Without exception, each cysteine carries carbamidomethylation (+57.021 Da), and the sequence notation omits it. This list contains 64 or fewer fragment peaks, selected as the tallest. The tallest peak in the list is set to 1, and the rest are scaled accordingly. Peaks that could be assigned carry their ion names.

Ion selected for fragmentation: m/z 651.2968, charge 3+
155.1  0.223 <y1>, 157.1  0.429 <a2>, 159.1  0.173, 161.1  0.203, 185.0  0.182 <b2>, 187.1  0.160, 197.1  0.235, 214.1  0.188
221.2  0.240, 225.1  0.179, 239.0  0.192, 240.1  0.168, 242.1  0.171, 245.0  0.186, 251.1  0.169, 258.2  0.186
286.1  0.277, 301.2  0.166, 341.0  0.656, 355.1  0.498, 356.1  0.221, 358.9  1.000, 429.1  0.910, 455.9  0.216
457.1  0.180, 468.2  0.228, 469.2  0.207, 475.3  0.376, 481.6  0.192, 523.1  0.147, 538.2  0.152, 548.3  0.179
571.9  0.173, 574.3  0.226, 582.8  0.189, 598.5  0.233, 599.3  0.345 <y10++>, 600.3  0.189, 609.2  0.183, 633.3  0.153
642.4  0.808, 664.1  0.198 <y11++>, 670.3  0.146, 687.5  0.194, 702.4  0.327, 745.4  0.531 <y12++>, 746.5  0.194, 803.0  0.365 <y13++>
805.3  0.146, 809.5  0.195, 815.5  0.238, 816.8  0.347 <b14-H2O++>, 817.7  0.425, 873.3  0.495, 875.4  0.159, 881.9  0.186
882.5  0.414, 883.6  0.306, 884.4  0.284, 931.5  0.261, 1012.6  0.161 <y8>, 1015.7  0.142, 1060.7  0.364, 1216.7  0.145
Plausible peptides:
1. ALYDYEGQEHDELSFK[+8.0142] 0.99
Chemical formula: C81[13C]6H122N18[15N]2O31; Intensity explained: 16%; Backbone bonds with an ion: 7 of 15; Measured neutral mass: 1950.869 Da; Order taken from the database: A1-L2, G7-Q8, E9-F15

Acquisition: Species sampled: Homo sapiens. Sample conditions: strain: HEK293 Flp-In T-REx; material: whole cell lysate; medium: SILAC DMEM high glucose with 10% dialyzed FBS; time: 72 h after siRNA transfection; silac mix: TRABD siRNA versus non-targeting siRNA. Enzymatic digestion was performed using trypsin. Mass spectrometer: Orbitrap Ascend. Fragmentation method: HCD. Fragment masses are of low resolution, good to about 0.5 m/z.